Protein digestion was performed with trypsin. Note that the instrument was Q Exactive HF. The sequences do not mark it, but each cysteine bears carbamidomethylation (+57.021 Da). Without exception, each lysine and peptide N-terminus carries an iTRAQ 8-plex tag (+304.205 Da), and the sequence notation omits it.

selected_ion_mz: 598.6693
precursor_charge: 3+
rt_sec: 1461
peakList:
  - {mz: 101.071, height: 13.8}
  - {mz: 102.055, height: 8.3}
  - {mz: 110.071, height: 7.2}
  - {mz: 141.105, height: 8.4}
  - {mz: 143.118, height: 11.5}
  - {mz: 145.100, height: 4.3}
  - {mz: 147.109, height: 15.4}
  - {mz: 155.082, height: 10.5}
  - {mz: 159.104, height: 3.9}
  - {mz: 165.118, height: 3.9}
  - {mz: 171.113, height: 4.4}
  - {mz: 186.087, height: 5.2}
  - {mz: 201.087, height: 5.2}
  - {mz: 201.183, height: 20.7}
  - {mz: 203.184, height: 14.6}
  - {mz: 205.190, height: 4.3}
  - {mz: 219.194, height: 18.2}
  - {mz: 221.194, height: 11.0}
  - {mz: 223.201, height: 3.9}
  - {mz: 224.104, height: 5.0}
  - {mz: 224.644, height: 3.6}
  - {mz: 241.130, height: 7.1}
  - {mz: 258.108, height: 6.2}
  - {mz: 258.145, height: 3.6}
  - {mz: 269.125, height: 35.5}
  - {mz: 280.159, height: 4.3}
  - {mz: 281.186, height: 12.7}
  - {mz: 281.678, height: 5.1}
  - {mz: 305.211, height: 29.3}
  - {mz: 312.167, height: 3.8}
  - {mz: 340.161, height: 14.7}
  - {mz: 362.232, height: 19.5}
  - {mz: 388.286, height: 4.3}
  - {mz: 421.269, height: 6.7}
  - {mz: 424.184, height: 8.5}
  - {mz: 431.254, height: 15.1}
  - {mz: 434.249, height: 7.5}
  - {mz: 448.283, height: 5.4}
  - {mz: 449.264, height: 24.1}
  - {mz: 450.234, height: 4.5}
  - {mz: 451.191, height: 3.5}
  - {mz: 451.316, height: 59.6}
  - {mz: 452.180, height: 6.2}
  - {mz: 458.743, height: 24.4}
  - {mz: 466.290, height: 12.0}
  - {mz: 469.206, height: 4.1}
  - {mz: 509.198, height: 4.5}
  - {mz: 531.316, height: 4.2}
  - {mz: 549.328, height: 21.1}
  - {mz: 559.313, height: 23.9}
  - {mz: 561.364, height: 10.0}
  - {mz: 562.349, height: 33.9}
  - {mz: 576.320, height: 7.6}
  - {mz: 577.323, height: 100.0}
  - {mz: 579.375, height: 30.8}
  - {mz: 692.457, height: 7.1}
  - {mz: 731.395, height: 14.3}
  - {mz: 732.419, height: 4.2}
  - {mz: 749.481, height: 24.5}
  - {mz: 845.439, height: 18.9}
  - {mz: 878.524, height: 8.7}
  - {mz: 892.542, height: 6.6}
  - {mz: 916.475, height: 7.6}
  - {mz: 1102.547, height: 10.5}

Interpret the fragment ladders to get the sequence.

Precursor m/z 598.6693 at 3+ works out to 1792.986 Da neutral mass.

y series, read from the C-terminus, beginning at water plus a proton (19.018):
y1 451.316: +432.298 = K(+304.21)
y2 579.375: +128.059 = Q
y3 692.457: +113.082 = L/I
y4 749.481: +57.024 = G
y5 878.524: +129.043 = E
From: last y ion; to: whole peptide (MH+); difference: 915.47 = a gap that this step does not resolve

In the b series, reading runs from the N-terminus and begins at a proton (1.007):
b1 362.232: +361.225 = G with the terminal +304.21
b2 449.264: +87.032 = S
b3 577.323: +128.059 = Q
b5 731.395: +154.072 = a gap, perhaps G + P
b6 845.439: +114.044 = N
b7 916.475: +71.036 = A
b(n) 1102.547: +186.072 = a gap, perhaps W, or A + D, or E + G
MH+ - H2O - last b ion: 673.44 = a gap that this step does not resolve

What the steps support is GSQ(154.072 Da)NAEGLQK; they leave the rest open. Mass does not tell L from I, so L stands for either.

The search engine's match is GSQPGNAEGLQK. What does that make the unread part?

154.072 = PG (calculated 154.074)
Total: 1792.989 Da calculated, 1792.986 Da from the precursor.

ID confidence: 99%
Annotation: 577.323 b3, 451.316 y1, 269.125 PGN internal, 562.349 y2-17, 579.375 y2, 305.211 intact tag, 749.481 y4, 449.264 b2, 559.313 b3-18, 549.328 a3, 362.232 b1, 845.439 b6, 431.254 b2-18, 340.161 PGNA internal, 731.395 b5, 101.071 imm(Q), 143.118 GL-28 internal, 155.082 PG internal, 1102.547 b9, 561.364 y2-18, 878.524 y5, 102.055 imm(E), 916.475 b7, 692.457 y3, 421.269 a2, 258.108 AEG internal, 186.087 NA internal, 201.087 AE internal, 281.678 y2-17^2+, 171.113 GL internal